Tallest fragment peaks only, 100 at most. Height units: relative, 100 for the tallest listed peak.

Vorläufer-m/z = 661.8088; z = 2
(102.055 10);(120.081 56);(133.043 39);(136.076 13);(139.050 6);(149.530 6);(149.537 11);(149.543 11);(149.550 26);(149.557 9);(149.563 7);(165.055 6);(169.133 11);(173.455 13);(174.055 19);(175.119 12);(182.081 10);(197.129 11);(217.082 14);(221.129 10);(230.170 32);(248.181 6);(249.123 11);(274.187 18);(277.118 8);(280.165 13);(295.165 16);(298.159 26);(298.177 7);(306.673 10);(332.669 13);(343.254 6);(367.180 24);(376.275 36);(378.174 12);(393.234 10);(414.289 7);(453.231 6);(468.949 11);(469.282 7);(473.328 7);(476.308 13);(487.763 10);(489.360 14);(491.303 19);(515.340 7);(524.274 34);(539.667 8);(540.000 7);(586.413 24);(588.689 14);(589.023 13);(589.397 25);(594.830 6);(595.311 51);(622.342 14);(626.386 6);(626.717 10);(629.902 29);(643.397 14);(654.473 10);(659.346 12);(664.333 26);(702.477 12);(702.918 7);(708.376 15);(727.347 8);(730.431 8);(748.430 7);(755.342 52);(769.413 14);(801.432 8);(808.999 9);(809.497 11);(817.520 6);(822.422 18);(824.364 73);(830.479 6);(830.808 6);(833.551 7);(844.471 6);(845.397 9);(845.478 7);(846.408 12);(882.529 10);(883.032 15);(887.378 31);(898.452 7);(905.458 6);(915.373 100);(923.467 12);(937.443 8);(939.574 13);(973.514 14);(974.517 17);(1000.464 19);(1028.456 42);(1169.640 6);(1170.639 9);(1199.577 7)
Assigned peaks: 133.043 = immonium C(cam); 136.076 = immonium Y; 182.081 = y1; 230.170 = cleaved tag; 295.165 = y2; 393.234 = b1; 524.274 = b2; 595.311 = b3; 727.347 = a4; 755.342 = b4; 887.378 = a5; 915.373 = b5; 1000.464 = a6; 1028.456 = b6
Candidate peptides: {"[TMT6plex]-YMAC[Carbamidomethyl]C[Carbamidomethyl]LLY": 0.99}
Chemical formula: C56[13C]4H92N11[15N]O15S3 | Intensity explained: 29% | Observed mass: 1321.603 Da | Peptide ends: one end was not made by the enzyme | Order not fixed by the main ion series: none

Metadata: This sample is of Homo sapiens origin. Recorded for this sample: material: sperm from semen; clinical group: normal. Protein cleavage by trypsin. The instrument was Orbitrap Fusion, and the fragmentation method was HCD.